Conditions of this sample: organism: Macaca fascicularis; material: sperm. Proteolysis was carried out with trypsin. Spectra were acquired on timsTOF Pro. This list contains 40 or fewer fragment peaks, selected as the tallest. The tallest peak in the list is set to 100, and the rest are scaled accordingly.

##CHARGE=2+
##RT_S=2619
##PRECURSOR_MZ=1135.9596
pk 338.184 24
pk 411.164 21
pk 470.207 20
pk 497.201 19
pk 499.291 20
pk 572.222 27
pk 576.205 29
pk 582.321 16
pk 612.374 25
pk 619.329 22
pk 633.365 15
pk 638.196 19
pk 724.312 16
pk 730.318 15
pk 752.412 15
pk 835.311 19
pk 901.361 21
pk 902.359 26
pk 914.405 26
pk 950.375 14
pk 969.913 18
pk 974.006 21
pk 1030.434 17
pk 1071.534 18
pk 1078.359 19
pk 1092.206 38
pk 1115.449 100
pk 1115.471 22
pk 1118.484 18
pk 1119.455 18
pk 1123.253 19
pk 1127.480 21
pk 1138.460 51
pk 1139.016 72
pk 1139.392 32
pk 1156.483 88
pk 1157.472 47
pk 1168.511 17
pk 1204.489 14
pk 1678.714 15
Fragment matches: {"338.184": "y2 +YR", "724.312": "y5 +EEQ", "1156.483": "y9", "497.201": "b4", "901.361": "b7 +FQE", "1115.471": "b9 +DV", "1138.460": "y9-H2O", "1127.480": "precursor-NH3(2+)"}
Candidate: FDAYFQEDVPM[Oxidation]STEEQYR
Confidence: very likely, 90%
Other candidates: none close
Formula: C100H139N23O36S; Calculated monoisotopic mass: 2269.9474 Da; Bonds covered: 5 of 17; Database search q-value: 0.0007